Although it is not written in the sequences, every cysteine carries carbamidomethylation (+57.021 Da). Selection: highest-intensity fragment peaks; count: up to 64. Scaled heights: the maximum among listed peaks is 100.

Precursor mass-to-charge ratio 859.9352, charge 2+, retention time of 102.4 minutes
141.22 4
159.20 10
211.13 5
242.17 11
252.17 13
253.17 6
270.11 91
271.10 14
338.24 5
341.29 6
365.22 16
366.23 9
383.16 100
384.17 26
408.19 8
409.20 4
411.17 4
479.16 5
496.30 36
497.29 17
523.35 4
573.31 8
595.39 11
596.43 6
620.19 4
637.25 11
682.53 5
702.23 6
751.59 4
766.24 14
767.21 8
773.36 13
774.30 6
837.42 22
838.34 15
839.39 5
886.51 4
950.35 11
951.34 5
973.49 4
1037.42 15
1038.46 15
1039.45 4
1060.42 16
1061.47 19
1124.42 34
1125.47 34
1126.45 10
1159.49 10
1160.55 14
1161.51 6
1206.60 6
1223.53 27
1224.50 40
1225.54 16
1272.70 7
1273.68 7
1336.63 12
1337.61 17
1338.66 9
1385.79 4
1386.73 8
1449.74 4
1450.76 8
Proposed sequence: [Acetyl]-VQLIVSSIAENDNM[Oxidation]K
Conf.: 75%
Neutral mass: 1717.856 Da
Peak assignments: {"b3": 383.16, "b2": 270.11, "b4": 496.30, "y10": 1124.42, "y11": 1223.53, "b3 M+1": 384.17, "y7": 837.42, "b3-H2O": 365.22, "y9": 1037.42, "y7 M+1": 838.34, "y6": 766.24, "b2-H2O": 252.17, "y12": 1336.63, "a2": 242.17, "y8": 950.35, "y5": 637.25, "b5": 595.39, "y3": 408.19, "y6 M+1": 767.21, "y11-NH3": 1206.60, "b6": 682.53, "y8 M+1": 951.34, "b4-NH3": 479.16, "y13": 1449.74, "y4": 523.35, "y5-NH3": 620.19}

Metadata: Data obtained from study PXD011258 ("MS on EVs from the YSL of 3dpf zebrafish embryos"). This one is from Danio rerio. Embryos dissociated with collagenase I; exosomes isolated from supernatant by ultracentrifugation; GFP-trap enrichment; nanoLC C18 100 min gradient on Orbitrap Fusion, HCD with ion trap MS2. Experimental condition: material: extracellular vesicles. Digestion enzyme: trypsin. The mass spectrometer used was LTQ Orbitrap, with HCD as the fragmentation method. MS2 resolution: low (0.5 m/z tolerance).